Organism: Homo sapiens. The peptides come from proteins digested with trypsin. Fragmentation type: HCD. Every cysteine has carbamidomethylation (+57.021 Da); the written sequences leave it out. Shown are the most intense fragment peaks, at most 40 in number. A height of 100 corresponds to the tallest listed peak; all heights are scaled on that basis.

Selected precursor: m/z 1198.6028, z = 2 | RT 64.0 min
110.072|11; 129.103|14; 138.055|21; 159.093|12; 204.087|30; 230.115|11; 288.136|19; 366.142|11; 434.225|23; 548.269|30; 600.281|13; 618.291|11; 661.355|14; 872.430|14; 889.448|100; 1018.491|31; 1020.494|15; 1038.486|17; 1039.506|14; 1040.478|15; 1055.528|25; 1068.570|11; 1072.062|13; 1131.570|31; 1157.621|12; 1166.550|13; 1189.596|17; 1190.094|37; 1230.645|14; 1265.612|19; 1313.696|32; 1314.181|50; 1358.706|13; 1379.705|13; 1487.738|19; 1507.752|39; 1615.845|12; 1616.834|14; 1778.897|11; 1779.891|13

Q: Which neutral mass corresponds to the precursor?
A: It comes to 2395.191 Da, via (m/z − 1.00728) × 2.

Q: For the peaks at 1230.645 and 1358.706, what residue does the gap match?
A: The step is 128.061; glutamine (Q) has residue mass 128.059 and matches it.

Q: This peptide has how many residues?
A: Peptide length = 20 residues.

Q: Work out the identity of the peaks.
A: 434.225 (y4), 548.269 (y5), 661.355 (y6), 889.448 (y8), 1018.491 (y9), 1131.570 (y10), 1230.645 (y11), 1358.706 (y12), 1487.738 (y13), 1615.845 (y14), 1778.897 (y15), 288.136 (b2), 618.291 (b5), 1038.486 (b8), 1166.550 (b9), 1265.612 (b10), 1507.752 (b12), 129.103 (y1-H2O), 872.430 (y8-NH3), 600.281 (b5-H2O), 1189.596 (p-H2O(2+)), 1190.094 (p-NH3(2+)), 230.115 (internal TQ), 159.093 (imm W), 1779.891 (y15 M+1)

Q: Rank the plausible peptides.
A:
  TWTQTYKEQVLEPMLNGTEK, high, 99%